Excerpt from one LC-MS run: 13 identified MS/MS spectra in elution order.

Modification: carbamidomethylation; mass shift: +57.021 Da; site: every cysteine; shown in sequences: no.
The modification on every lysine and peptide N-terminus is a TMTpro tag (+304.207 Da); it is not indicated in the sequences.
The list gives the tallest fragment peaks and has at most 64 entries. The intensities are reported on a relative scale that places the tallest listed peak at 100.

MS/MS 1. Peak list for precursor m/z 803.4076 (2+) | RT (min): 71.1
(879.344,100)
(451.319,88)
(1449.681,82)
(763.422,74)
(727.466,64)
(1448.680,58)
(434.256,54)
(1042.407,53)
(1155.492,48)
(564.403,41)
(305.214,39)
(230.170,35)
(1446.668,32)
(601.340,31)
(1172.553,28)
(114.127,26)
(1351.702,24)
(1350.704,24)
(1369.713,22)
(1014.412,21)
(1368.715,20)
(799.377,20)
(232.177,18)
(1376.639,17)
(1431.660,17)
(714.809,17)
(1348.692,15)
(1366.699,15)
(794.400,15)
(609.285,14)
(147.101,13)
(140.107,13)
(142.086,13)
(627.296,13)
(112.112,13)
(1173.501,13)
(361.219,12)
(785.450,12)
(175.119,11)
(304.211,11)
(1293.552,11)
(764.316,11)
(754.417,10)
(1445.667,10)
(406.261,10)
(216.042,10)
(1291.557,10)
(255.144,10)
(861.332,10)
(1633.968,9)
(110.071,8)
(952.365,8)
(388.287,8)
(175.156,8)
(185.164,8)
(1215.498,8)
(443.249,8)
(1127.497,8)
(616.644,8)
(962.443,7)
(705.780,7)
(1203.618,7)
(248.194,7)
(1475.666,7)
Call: ESY[Phospho]DYLK
Confidence: high
Modified residues: phosphorylation on Y3
Elemental formula: C58[13C]14H111N10[15N]4O24P
Precursor mass error: +1.4 ppm
Cleavages seen: 5 of 6
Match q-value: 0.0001
Neutral mass: 1604.801 Da
Peak assignments:
m/z 451.319: y1
m/z 564.403: y2
m/z 727.466: y3
m/z 1172.553: y6
m/z 434.256: b1
m/z 764.316: b3
m/z 879.344: b4
m/z 1042.407: b5
m/z 1155.492: b6
m/z 861.332: b4-H2O
m/z 406.261: a1
m/z 1014.412: a5
m/z 1127.497: a6
m/z 754.417: parent-H3PO4^2+
m/z 794.400: parent-H2O^2+
m/z 216.042: immonium Y(ph)
m/z 305.214: cleaved tag

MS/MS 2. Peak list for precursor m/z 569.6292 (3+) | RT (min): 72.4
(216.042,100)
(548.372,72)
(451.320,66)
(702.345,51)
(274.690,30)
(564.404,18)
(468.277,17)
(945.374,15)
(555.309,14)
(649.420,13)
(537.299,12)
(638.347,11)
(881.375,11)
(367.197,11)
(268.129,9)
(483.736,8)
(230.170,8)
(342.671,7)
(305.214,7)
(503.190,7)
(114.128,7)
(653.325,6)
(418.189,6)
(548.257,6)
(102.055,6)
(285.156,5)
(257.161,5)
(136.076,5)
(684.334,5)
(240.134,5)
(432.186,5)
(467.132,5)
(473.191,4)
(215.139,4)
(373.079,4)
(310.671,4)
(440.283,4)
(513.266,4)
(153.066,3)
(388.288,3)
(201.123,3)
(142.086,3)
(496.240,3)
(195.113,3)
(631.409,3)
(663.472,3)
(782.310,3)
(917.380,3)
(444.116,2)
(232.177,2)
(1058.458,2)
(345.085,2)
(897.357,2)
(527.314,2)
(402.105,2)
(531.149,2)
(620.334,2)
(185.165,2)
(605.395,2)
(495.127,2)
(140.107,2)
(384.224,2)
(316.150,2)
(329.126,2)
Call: YSM[Oxidation]Y[Phospho]LTPK
Confidence: high
Modified residues: oxidation on M3 and phosphorylation on Y4
Elemental formula: C63[13C]14H122N11[15N]4O23PS
Precursor mass error: +0.6 ppm
Cleavages seen: 7 of 7
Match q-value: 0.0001
Neutral mass: 1705.866 Da
Peak assignments:
m/z 451.320: y1
m/z 548.372: y2
m/z 274.690: y2^2+
m/z 649.420: y3
m/z 468.277: b1
m/z 555.309: b2
m/z 702.345: b3
m/z 945.374: b4
m/z 1058.458: b5
m/z 631.409: y3-H2O
m/z 537.299: b2-H2O
m/z 638.347: b3-CH4SO
m/z 684.334: b3-H2O
m/z 881.375: b4-CH4SO
m/z 440.283: a1
m/z 527.314: a2
m/z 917.380: a4
m/z 215.139: int(LT)
m/z 136.076: immonium Y
m/z 216.042: immonium Y(ph)
m/z 305.214: cleaved tag

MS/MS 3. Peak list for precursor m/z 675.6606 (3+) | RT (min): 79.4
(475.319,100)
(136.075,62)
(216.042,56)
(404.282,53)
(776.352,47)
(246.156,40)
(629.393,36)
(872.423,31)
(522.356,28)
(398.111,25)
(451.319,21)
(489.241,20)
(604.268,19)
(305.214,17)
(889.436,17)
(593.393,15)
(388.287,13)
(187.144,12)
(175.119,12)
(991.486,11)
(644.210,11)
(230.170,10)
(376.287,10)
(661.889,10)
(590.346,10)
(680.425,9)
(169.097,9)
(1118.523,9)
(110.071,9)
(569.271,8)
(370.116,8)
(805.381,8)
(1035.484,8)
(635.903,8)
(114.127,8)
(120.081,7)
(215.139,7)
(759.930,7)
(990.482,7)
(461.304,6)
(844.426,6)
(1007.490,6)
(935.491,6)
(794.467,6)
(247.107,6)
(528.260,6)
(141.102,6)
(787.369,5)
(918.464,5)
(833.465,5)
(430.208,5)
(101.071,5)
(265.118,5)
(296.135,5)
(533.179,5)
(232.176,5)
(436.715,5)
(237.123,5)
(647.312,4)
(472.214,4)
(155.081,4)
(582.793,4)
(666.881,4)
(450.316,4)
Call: VAPGY[Phospho]YTLTADQDAR
Confidence: high
Modified residues: phosphorylation on Y5
Elemental formula: C80[13C]7H135N20[15N]2O31P
Precursor mass error: +1.1 ppm
Cleavages seen: 11 of 14
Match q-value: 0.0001
Neutral mass: 2023.960 Da
Peak assignments:
m/z 175.119: y1
m/z 246.156: y2
m/z 489.241: y4
m/z 604.268: y5
m/z 776.352: y7
m/z 889.436: y8
m/z 990.482: y9
m/z 404.282: b1
m/z 475.319: b2
m/z 629.393: b4
m/z 872.423: b5
m/z 1035.484: b6
m/z 472.214: y4-NH3
m/z 1118.523: b7-H2O
m/z 376.287: a1
m/z 844.426: a5
m/z 1007.490: a6
m/z 141.102: int(AP-CO)
m/z 155.081: int(PG)
m/z 169.097: int(AP)
m/z 187.144: int(TL-CO)
m/z 215.139: int(TL)
m/z 237.123: int(YT-CO)
m/z 247.107: int(YT-H2O)
m/z 265.118: int(YT)
m/z 398.111: int(PGY[Phospho])
m/z 101.071: immonium Q
m/z 136.075: immonium Y
m/z 216.042: immonium Y(ph)
m/z 305.214: cleaved tag

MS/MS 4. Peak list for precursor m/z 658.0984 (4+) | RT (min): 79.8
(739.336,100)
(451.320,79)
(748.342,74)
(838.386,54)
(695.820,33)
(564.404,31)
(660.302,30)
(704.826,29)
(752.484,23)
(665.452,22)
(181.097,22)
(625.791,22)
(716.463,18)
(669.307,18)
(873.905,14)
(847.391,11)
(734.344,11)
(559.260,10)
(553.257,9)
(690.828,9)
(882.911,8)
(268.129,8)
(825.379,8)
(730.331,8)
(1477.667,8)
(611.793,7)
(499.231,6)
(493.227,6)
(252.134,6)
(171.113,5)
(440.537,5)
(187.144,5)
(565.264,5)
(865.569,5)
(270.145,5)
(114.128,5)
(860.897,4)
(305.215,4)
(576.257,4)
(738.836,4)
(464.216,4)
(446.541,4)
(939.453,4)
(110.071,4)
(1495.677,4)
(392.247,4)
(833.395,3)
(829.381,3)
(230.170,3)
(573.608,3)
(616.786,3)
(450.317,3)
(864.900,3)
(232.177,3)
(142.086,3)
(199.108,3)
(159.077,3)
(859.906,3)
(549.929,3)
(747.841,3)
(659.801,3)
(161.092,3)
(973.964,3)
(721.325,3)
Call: SGRDY[Phospho]STVSASPTALSTLK
Confidence: high
Modified residues: phosphorylation on Y5
Elemental formula: C98[13C]14H188N25[15N]4O40P
Precursor mass error: -0.5 ppm
Cleavages seen: 12 of 18
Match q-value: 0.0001
Neutral mass: 2628.364 Da
Peak assignments:
m/z 451.320: y1
m/z 564.404: y2
m/z 665.452: y3
m/z 752.484: y4
m/z 865.569: y5
m/z 392.247: b1
m/z 576.257: b7^2+
m/z 625.791: b8^2+
m/z 669.307: b9^2+
m/z 704.826: b10^2+
m/z 1495.677: b11
m/z 748.342: b11^2+
m/z 847.391: b13^2+
m/z 882.911: b14^2+
m/z 939.453: b15^2+
m/z 616.786: b8-H2O^2+
m/z 660.302: b9-H2O^2+
m/z 695.820: b10-H2O^2+
m/z 1477.667: b11-H2O
m/z 739.336: b11-H2O^2+
m/z 838.386: b13-H2O^2+
m/z 873.905: b14-H2O^2+
m/z 973.964: b16-H2O^2+
m/z 159.077: int(SA)
m/z 171.113: int(PT-CO)
m/z 181.097: int(PT-H2O)
m/z 199.108: int(PT)
m/z 252.134: int(PTA-H2O)
m/z 270.145: int(PTA)
m/z 305.215: cleaved tag

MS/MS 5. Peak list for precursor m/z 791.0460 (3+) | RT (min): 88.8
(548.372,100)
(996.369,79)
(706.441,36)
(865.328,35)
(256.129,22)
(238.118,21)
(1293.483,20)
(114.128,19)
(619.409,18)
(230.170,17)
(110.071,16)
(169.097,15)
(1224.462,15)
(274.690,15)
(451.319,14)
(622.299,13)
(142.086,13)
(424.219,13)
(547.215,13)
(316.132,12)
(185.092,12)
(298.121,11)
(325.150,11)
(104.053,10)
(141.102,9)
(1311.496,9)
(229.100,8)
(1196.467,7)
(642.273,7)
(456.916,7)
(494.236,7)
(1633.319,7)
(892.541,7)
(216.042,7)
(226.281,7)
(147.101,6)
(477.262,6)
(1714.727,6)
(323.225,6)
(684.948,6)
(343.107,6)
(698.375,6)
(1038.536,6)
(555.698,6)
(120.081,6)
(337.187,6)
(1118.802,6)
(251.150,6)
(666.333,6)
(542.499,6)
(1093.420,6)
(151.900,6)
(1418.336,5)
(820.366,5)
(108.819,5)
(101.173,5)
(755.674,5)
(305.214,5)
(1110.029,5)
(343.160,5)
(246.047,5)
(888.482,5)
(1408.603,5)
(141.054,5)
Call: SDDY[Phospho]MPMSPASVSAPK
Confidence: high
Modified residues: phosphorylation on Y4
Elemental formula: C87[13C]14H162N19[15N]4O35PS2
Precursor mass error: +1.2 ppm
Cleavages seen: 11 of 15
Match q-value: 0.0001
Neutral mass: 2370.116 Da
Peak assignments:
m/z 451.319: y1
m/z 548.372: y2
m/z 274.690: y2^2+
m/z 619.409: y3
m/z 706.441: y4
m/z 892.541: y6
m/z 622.299: b3
m/z 865.328: b4
m/z 996.369: b5
m/z 1093.420: b6
m/z 1224.462: b7
m/z 1311.496: b8
m/z 1293.483: b8-H2O
m/z 1196.467: a7
m/z 141.102: int(PA-CO)
m/z 169.097: int(PA)
m/z 185.092: int(SP)
m/z 229.100: int(MP)
m/z 238.118: int(SPA-H2O)
m/z 256.129: int(SPA)
m/z 298.121: int(PMS-H2O)
m/z 316.132: int(PMS)
m/z 343.160: int(SPAS)
m/z 104.053: immonium M
m/z 216.042: immonium Y(ph)
m/z 305.214: cleaved tag

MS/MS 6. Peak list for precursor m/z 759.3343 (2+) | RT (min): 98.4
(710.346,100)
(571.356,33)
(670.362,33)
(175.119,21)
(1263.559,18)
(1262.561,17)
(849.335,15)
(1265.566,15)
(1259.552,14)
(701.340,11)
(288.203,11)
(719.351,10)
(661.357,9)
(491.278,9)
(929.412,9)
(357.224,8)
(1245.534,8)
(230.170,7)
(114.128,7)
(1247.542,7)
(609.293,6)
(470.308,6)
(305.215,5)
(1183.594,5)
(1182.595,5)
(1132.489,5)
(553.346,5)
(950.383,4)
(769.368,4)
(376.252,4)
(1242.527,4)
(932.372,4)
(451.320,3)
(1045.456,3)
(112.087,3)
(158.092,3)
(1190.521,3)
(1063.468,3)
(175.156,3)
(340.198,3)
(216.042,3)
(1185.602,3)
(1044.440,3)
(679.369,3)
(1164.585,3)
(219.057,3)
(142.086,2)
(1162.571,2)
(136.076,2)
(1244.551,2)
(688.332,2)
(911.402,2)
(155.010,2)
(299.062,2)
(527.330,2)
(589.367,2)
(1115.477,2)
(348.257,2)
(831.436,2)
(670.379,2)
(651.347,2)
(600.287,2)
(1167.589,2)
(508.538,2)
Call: ADY[Phospho]DTLS[Phospho]LR
Confidence: high
Modified residues: phosphorylation on Y3 and phosphorylation on S7
Elemental formula: C53[13C]7H99N13[15N]2O26P2
Precursor mass error: +0.3 ppm
Cleavages seen: 7 of 8
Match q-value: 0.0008
Neutral mass: 1516.654 Da
Peak assignments:
m/z 175.119: y1
m/z 288.203: y2
m/z 376.252: b1
m/z 491.278: b2
m/z 849.335: b4
m/z 950.383: b5
m/z 1063.468: b6
m/z 158.092: y1-NH3
m/z 357.224: y3-H3PO4
m/z 470.308: y4-H3PO4
m/z 571.356: y5-H3PO4
m/z 929.412: y7-H3PO4
m/z 1044.440: y8-H3PO4
m/z 932.372: b5-H2O
m/z 1045.456: b6-H2O
m/z 1132.489: b7-H3PO4
m/z 348.257: a1
m/z 710.346: parent-H3PO4^2+
m/z 112.087: immonium R-NH3
m/z 136.076: immonium Y
m/z 216.042: immonium Y(ph)
m/z 305.215: cleaved tag

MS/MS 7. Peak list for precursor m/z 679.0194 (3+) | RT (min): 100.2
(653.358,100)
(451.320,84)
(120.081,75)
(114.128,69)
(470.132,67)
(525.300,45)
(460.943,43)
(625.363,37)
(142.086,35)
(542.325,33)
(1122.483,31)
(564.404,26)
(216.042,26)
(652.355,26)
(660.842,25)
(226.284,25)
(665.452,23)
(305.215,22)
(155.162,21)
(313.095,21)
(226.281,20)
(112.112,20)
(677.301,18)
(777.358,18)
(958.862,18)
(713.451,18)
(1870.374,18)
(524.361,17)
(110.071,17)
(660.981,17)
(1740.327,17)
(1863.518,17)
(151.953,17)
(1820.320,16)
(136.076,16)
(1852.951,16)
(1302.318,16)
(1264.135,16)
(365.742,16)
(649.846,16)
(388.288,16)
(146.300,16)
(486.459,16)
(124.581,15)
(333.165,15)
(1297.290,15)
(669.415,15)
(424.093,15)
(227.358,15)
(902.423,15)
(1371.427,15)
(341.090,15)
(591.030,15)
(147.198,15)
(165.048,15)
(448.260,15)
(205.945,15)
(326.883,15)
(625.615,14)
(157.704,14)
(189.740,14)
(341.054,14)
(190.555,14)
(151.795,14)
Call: GYQPY[Phospho]EFTTLK
Confidence: high
Modified residues: phosphorylation on Y5
Elemental formula: C80[13C]14H142N15[15N]4O28P
Precursor mass error: +0.2 ppm
Cleavages seen: 6 of 10
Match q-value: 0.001
Neutral mass: 2034.036 Da
Peak assignments:
m/z 451.320: y1
m/z 564.404: y2
m/z 665.452: y3
m/z 525.300: b2
m/z 653.358: b3
m/z 1122.483: b6
m/z 625.363: a3
m/z 470.132: int(PY[Phospho]E)
m/z 120.081: immonium F
m/z 136.076: immonium Y
m/z 216.042: immonium Y(ph)
m/z 305.215: cleaved tag

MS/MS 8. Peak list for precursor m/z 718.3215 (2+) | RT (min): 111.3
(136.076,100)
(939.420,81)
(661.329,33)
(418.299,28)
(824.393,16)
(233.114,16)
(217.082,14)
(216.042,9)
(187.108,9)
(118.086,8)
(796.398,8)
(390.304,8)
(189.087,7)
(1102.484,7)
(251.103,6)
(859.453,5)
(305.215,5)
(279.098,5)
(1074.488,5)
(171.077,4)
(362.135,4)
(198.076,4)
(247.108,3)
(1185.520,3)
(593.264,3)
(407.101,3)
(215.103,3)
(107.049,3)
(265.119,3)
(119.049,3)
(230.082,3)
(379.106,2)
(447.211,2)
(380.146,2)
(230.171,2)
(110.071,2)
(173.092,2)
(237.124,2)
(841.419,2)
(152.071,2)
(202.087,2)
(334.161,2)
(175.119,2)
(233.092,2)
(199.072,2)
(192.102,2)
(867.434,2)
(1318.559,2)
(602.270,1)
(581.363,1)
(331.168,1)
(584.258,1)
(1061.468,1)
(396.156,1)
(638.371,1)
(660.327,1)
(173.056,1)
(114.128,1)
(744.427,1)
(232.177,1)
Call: IY[Phospho]YDYTDV
Confidence: fairly high
Other contenders: IYY[Phospho]DYTDV (very low)
Modified residues: phosphorylation on Y2
Elemental formula: C58[13C]7H92N9[15N]2O23P
Precursor mass error: +0.3 ppm
Cleavages seen: 7 of 7
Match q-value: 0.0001
Neutral mass: 1434.628 Da
Peak assignments under the best match:
m/z 118.086: y1
m/z 233.114: y2
m/z 334.161: y3
m/z 418.299: b1
m/z 661.329: b2
m/z 824.393: b3
m/z 939.420: b4
m/z 1102.484: b5
m/z 1318.559: b7
m/z 215.103: y2-H2O
m/z 1185.520: b6-H2O
m/z 390.304: a1
m/z 796.398: a3
m/z 1074.488: a5
m/z 189.087: int(TD-CO)
m/z 199.072: int(TD-H2O)
m/z 217.082: int(TD)
m/z 237.124: int(YT-CO)
m/z 247.108: int(YT-H2O)
m/z 251.103: int(YD-CO)
m/z 265.119: int(YT)
m/z 279.098: int(YD)
m/z 362.135: int(DYT-H2O)
m/z 379.106: int(Y[Phospho]Y-CO)
m/z 380.146: int(DYT)
m/z 407.101: int(Y[Phospho]Y)
m/z 136.076: immonium Y
m/z 216.042: immonium Y(ph)
m/z 305.215: cleaved tag

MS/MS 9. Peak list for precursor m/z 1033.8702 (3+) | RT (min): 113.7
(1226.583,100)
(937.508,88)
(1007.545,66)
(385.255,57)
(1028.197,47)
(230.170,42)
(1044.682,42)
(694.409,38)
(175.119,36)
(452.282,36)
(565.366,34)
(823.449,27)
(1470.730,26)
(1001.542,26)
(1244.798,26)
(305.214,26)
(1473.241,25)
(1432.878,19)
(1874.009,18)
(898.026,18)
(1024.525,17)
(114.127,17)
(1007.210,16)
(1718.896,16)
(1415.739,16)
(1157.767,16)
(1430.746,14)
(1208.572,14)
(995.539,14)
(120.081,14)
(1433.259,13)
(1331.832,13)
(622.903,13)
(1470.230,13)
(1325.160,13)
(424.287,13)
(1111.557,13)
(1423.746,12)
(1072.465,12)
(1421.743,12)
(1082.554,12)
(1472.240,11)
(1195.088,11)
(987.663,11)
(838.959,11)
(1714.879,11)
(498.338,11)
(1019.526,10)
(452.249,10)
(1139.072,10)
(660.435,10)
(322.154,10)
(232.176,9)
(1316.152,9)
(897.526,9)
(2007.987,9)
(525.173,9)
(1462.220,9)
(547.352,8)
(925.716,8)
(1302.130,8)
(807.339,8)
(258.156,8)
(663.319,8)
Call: FLEENSSDPTY[Phospho]TSSLGGKIPIR
Confidence: fairly high
Other contenders: FLEENSSDPT[Phospho]YTSSLGGKIPIR (very low)
Modified residues: phosphorylation on Y11
Elemental formula: C122[13C]14H218N29[15N]4O46P
Precursor mass error: +2.1 ppm
Cleavages seen: 16 of 21
Neutral mass: 3098.589 Da
Peak assignments under the best match:
m/z 175.119: y1
m/z 385.255: y3
m/z 498.338: y4
m/z 987.663: y6
m/z 1044.682: y7
m/z 1157.767: y8
m/z 1244.798: y9
m/z 622.903: y9^2+
m/z 1331.832: y10
m/z 1432.878: y11
m/z 1874.009: y14
m/z 1139.072: y18^2+
m/z 452.282: b1
m/z 565.366: b2
m/z 694.409: b3
m/z 823.449: b4
m/z 1024.525: b6
m/z 1111.557: b7
m/z 1226.583: b8
m/z 1195.088: y19-NH3^2+
m/z 1316.152: y21-NH3^2+
m/z 547.352: b2-H2O
m/z 1208.572: b8-H2O
m/z 424.287: a1
m/z 1028.197: parent-NH3^3+
m/z 660.435: int(LGGK)
m/z 120.081: immonium F
m/z 305.214: cleaved tag

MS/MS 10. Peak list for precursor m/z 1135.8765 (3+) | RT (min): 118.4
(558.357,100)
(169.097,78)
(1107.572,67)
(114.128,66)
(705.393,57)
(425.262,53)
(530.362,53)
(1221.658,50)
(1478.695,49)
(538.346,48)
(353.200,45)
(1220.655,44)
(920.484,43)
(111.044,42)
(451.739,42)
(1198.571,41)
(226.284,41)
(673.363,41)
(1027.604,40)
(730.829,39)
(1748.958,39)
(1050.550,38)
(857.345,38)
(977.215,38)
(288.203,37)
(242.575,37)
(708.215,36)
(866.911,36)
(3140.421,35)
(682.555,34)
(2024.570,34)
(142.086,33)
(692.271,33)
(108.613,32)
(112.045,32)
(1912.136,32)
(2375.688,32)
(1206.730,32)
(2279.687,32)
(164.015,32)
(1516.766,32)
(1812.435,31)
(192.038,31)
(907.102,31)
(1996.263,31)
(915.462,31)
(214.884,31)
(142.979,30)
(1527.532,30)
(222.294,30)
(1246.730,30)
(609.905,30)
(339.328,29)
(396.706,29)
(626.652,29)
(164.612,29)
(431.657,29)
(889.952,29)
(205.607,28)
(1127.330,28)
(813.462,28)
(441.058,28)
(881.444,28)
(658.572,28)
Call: GPVM[Oxidation]SQYDNM[Oxidation]TPAVQDDLGGIY[Phospho]VIHLR
Confidence: fairly high
Modified residues: oxidation on M4, oxidation on M10 and phosphorylation on Y22
Elemental formula: C139[13C]7H231N36[15N]2O49PS2
Precursor mass error: -0.9 ppm
Cleavages seen: 10 of 26
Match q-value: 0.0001
Neutral mass: 3404.608 Da
Peak assignments:
m/z 288.203: y2
m/z 425.262: y3
m/z 538.346: y4
m/z 1050.550: y8
m/z 1107.572: y9
m/z 1220.655: y10
m/z 558.357: b3
m/z 705.393: b4
m/z 920.484: b6
m/z 1198.571: b8
m/z 530.362: a3
m/z 1221.658: y10 M+1

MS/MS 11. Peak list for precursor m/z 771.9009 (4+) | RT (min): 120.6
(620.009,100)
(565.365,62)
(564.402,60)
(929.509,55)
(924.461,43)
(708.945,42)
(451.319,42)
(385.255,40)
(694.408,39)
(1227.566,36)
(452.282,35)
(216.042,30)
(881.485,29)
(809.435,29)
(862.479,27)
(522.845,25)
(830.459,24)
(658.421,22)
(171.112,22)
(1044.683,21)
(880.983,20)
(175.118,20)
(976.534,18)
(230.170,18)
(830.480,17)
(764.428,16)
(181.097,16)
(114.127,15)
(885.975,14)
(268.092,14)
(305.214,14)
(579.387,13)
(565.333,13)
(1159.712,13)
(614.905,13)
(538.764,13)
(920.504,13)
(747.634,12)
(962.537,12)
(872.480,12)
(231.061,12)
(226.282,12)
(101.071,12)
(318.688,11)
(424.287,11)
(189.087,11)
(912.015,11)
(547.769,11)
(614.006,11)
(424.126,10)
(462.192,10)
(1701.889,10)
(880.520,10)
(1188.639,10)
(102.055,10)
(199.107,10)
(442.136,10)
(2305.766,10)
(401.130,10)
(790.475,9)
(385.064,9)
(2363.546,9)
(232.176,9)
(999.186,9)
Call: FLEDDTSDPTY[Phospho]TSALGGKIPIR
Confidence: fairly high
Other contenders: FLEDDTSDPT[Phospho]YTSALGGKIPIR (very low)
Modified residues: phosphorylation on Y11
Elemental formula: C122[13C]14H217N28[15N]4O46P
Precursor mass error: +1.0 ppm
Cleavages seen: 15 of 21
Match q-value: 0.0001
Neutral mass: 3083.574 Da
Peak assignments under the best match:
m/z 175.118: y1
m/z 385.255: y3
m/z 1044.683: y7
m/z 522.845: y7^2+
m/z 579.387: y8^2+
m/z 614.905: y9^2+
m/z 658.421: y10^2+
m/z 708.945: y11^2+
m/z 830.459: y12^2+
m/z 880.983: y13^2+
m/z 929.509: y14^2+
m/z 620.009: y14^3+
m/z 452.282: b1
m/z 565.365: b2
m/z 694.408: b3
m/z 809.435: b4
m/z 924.461: b5
m/z 1227.566: b8
m/z 920.504: y14-H2O^2+
m/z 424.287: a1
m/z 171.112: int(LG)
m/z 181.097: int(PT-H2O)
m/z 189.087: int(TS)
m/z 199.107: int(PT)
m/z 231.061: int(DD)
m/z 424.126: int(PTY[Phospho]-H2O)
m/z 442.136: int(PTY[Phospho])
m/z 102.055: immonium E
m/z 216.042: immonium Y(ph)
m/z 305.214: cleaved tag
m/z 881.485: y13^2+ M+1

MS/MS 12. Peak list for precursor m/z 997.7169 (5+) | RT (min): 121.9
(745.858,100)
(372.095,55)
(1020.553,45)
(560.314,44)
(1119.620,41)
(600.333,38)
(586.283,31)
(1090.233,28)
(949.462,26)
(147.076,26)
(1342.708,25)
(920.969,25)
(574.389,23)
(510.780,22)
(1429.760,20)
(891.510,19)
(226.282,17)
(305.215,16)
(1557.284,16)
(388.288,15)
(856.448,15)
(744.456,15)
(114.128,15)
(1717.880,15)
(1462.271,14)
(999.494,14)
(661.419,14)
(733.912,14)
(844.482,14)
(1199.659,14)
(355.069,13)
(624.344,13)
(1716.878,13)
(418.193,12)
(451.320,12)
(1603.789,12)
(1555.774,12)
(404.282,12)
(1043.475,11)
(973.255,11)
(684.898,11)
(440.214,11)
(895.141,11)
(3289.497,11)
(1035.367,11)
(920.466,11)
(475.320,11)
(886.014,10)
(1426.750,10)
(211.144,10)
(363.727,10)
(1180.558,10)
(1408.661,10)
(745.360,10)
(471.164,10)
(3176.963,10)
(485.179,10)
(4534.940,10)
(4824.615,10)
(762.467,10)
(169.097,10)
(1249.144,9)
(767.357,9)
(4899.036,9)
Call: VAVSTEEVQY[Phospho]LIPPESQVEKPVAEDEPAAGDKPAAAEQ
Confidence: fairly high
Modified residues: phosphorylation on Y10
Elemental formula: C198[13C]21H351N46[15N]6O76P
Precursor mass error: +0.4 ppm
Cleavages seen: 14 of 37
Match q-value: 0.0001
Neutral mass: 4983.548 Da
Peak assignments:
m/z 147.076: y1
m/z 418.193: y4
m/z 586.283: y6
m/z 1429.760: y12
m/z 1090.233: y26^3+
m/z 404.282: b1
m/z 475.320: b2
m/z 574.389: b3
m/z 661.419: b4
m/z 762.467: b5
m/z 891.510: b6
m/z 1020.553: b7
m/z 1119.620: b8
m/z 1603.789: b11
m/z 1716.878: b12
m/z 744.456: b5-H2O
m/z 440.214: int(PAAAE)
m/z 471.164: int(VQY[Phospho])
m/z 485.179: int(QY[Phospho]L)
m/z 844.482: int(PAAGDK)
m/z 305.215: cleaved tag
m/z 1717.880: b12 M+1

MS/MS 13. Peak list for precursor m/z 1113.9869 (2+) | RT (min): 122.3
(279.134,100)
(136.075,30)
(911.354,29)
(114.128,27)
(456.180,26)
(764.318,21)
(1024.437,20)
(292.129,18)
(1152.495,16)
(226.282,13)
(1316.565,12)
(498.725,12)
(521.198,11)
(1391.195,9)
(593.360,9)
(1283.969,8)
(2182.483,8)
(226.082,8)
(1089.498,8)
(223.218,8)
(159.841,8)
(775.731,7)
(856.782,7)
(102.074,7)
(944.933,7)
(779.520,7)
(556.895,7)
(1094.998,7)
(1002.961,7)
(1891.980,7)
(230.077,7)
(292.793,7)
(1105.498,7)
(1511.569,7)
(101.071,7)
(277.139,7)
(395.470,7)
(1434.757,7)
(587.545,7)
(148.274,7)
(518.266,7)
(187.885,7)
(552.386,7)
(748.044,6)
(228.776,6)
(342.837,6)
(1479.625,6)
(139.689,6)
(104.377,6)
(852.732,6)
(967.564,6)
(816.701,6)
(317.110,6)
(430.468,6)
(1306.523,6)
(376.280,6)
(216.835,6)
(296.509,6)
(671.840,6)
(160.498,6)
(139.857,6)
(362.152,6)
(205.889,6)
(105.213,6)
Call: TY[Phospho]DM[Oxidation]IQYYQNDIPY
Confidence: fairly high
Modified residues: phosphorylation on Y2 and oxidation on M4
Elemental formula: C92[13C]7H141N18[15N]2O34PS
Precursor mass error: +1.8 ppm
Cleavages seen: 5 of 13
Neutral mass: 2225.959 Da
Peak assignments:
m/z 279.134: y2
m/z 764.318: b3
m/z 911.354: b4
m/z 1024.437: b5
m/z 1152.495: b6
m/z 521.198: int(YQND)
m/z 101.071: immonium Q
m/z 136.075: immonium Y

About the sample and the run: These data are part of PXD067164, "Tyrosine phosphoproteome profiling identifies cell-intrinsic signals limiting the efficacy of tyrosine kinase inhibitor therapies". Sample: Homo sapiens. Tyrosine phosphoproteome profiling of tyrosine kinase-driven non-small cell lung cancer cell lines that are tolerant or sensitive to genotype-matched kinase inhibitors (MET, ALK, EGFR), comparing basal and inhibitor-treated phosphotyrosine signaling. Each run is one TMTpro multiplex combining several cell lines and treatment conditions for one driver kinase. Digested with trypsin. The instrument was Orbitrap Exploris 480, and the fragmentation method was HCD.